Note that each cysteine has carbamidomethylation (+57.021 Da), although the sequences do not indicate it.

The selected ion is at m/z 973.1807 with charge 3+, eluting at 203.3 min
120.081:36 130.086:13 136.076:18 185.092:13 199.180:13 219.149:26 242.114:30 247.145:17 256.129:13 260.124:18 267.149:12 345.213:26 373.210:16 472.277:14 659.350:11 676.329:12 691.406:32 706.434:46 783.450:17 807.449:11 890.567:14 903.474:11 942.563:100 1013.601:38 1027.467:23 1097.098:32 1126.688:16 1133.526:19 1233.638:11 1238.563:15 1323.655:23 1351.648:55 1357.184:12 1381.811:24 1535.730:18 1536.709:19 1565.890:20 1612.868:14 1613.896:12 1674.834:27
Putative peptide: VFSYMDRQPNLPSPGTLAPTTLQGVVK at M+1
How sure: high, 90%
Chemical formula: C131H210N34O39S | Source protein: Antigen peptide transporter 2 (TAP2, Q03519) | Measured neutral mass: 2916.520 Da (M+1 peak) | Residues the ladder does not order: V1-F2, S3-Q8, P9-N10, P12-S13, P14-T16, P19-K27
Labelled peaks: 120.081 (Imm-F); 130.086 (y1-NH3); 136.076 (Imm-Y); 185.092 (int(PS)); 219.149 (a2); 242.114 (int(SPG)); 247.145 (b2); 256.129 (int(PGT)); 676.329 (b11^2); 691.406 (y14^2); 783.450 (y16^2); 942.563 (y9); 1013.601 (y10); 1027.467 (b8); 1126.688 (y11); 1238.563 (b10); 1323.655 (a11); 1351.648 (b11); 1381.811 (y14); 1535.730 (b13); 1565.890 (y16)

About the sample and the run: Sample source (organism): Homo sapiens. Conditions of this sample: material: cell line; strain: OVCA433. Digestion protease: trypsin. MS/MS fragmentation: HCD.